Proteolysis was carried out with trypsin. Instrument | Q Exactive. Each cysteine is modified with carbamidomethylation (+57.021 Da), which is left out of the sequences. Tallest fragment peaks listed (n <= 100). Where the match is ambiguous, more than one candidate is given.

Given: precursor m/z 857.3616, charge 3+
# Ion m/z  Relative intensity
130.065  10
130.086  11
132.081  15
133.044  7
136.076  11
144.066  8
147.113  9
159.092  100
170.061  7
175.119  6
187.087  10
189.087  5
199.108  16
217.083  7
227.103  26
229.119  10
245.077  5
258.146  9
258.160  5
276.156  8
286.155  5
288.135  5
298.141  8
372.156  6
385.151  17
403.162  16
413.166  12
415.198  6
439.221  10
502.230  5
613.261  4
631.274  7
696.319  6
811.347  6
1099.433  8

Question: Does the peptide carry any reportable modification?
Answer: No reportable modification.

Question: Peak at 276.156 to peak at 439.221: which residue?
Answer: The gap equals 163.065 and corresponds to tyrosine (Y), which has a residue mass of 163.063.

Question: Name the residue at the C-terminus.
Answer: The residue is lysine (K).

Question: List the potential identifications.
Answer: DTWVELWPEADECQDEQYEK
Reliability: 0.99

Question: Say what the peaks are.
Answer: y1-NH3+ 130.086 | imm(C(cam)) 133.044 | imm(Y) 136.076 | y1+ 147.113 | imm(W) 159.092 | a2+ 189.087 | int. PE-CO 199.108 | b2+ 217.083 | int. PE 227.103 | int. VE 229.119 | int. DE 245.077 | y2-H2O+ 258.146 | int. WV-CO 258.160 | y2+ 276.156 | int. WV 286.155 | int. TW 288.135 | int. PEA 298.141 | b3-H2O+ 385.151 | b3+ 403.162 | int. PEAD 413.166 | int. WVE 415.198 | y3+ 439.221 | b4+ 502.230 | b5-H2O+ 613.261 | b5+ 631.274 | y5+ 696.319 | y6+ 811.347 | y8+ 1099.433

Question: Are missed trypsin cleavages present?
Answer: It has none.